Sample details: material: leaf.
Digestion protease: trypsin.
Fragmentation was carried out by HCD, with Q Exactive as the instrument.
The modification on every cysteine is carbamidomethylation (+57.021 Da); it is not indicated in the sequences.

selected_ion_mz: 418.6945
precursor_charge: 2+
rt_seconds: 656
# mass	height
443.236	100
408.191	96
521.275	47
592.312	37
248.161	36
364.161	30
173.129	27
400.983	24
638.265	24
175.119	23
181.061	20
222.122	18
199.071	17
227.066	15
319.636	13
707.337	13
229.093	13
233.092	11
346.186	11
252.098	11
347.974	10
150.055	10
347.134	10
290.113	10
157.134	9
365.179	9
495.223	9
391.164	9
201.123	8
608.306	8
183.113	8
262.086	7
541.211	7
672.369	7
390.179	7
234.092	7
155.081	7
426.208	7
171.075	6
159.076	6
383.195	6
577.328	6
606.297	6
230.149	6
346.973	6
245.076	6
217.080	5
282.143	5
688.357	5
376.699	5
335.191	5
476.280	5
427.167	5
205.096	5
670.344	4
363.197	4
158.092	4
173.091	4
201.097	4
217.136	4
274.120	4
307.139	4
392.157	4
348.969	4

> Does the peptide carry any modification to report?
The answer is no.

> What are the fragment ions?
248.161  y2
408.191  y3
521.275  y4
592.312  y5
707.337  y6
245.076  b2
230.149  y2-H2O
390.179  y3-H2O
391.164  y3-NH3
227.066  b2-H2O
217.080  a2

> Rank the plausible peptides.
EDALCTK
Confidence in the match: near certain, 99%

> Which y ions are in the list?
y2, y3, y4, y5 and y6.

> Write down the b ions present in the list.
b2.

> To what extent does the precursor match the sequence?
m/z calculated: 418.6946. Resulting error: -0.1 ppm.